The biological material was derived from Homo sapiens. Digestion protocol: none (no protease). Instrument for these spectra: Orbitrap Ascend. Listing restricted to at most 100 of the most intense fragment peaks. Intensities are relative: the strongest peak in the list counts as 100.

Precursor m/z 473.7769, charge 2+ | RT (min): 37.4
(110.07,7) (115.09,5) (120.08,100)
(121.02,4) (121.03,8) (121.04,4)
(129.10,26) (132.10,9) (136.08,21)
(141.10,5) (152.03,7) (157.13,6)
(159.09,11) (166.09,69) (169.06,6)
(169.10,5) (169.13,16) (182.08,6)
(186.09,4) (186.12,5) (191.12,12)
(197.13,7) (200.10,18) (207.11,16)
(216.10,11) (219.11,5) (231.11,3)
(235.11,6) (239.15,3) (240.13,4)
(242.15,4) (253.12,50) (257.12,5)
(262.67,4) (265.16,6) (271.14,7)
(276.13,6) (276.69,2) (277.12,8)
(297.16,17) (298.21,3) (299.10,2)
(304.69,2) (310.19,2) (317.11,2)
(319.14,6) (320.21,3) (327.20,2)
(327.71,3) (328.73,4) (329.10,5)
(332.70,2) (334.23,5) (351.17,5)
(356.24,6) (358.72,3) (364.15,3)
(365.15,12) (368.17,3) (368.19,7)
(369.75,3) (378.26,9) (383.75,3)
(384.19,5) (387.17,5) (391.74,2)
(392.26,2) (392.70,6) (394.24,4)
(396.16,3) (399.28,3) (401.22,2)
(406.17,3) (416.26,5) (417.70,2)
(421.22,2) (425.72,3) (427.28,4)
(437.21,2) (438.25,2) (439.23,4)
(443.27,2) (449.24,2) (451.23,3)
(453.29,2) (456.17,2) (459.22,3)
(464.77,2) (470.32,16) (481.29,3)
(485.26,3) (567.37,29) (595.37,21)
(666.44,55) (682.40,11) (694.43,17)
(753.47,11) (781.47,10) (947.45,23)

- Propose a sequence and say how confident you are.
  #1 AKRAAPVSF (confidence 99%)

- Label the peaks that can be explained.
  F immonium (120.08), y1 (166.09), y2-H2O (235.11), int(AAP) (240.13), y2 (253.12), b3 (356.24), a4 (399.28), b4 (427.28), y4 (449.24), parent-H2O^2 (464.77), b5-NH3 (481.29), a6 (567.37), b6 (595.37), a7 (666.44), b7 (694.43), a8 (753.47), b8 (781.47)

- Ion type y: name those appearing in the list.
  y1, y2 and y4.

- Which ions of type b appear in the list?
  b3, b4, b6, b7 and b8.